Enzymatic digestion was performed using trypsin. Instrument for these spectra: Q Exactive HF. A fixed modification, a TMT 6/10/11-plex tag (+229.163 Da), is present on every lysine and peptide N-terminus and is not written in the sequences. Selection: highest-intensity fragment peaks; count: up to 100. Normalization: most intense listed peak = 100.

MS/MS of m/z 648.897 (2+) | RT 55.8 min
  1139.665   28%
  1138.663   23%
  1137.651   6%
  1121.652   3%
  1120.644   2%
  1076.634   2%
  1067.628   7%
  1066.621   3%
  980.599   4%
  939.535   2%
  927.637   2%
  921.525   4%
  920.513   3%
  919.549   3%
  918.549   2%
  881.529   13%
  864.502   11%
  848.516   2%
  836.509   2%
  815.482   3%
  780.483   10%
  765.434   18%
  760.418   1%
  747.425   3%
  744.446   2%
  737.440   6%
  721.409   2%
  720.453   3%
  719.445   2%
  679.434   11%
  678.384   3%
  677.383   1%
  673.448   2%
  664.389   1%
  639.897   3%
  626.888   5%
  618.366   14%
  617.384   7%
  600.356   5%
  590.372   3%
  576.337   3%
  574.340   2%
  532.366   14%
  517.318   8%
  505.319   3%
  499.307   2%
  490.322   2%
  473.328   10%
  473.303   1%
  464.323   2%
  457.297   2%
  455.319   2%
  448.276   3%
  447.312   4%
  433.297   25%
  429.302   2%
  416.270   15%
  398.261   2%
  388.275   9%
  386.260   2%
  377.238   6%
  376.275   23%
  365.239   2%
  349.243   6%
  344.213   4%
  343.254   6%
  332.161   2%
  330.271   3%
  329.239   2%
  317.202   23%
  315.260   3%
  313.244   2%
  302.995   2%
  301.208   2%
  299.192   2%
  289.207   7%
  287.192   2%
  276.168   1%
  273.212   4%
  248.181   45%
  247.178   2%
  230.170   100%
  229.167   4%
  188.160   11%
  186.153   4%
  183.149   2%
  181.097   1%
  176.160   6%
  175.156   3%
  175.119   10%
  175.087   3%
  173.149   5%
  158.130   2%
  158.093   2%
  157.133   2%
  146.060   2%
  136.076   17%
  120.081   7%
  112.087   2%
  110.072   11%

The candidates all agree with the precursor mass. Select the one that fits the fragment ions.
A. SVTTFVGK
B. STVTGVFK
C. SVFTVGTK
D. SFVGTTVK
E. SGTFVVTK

Answer: A
In terms of matched b and y ions, the counts are 14 for A, 8 for B, 7 for C, 5 for D and 5 for E.

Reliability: 99%
Interpreted peaks:
ion	m/z
F immonium	120.08
whole tag	230.17
a1	289.21
b1	317.20
y1	376.28
a2	388.28
b2-H2O	398.26
b2	416.27
y2	433.30
b3-H2O	499.31
b3	517.32
y3	532.37
a4	590.37
b4-H2O	600.36
b4	618.37
p-H2O 2+	639.90
y4	679.43
a5	737.44
b5-H2O	747.43
b5	765.43
y5	780.48
a6	836.51
b6	864.50
y6	881.53
b7	921.53
y7	980.60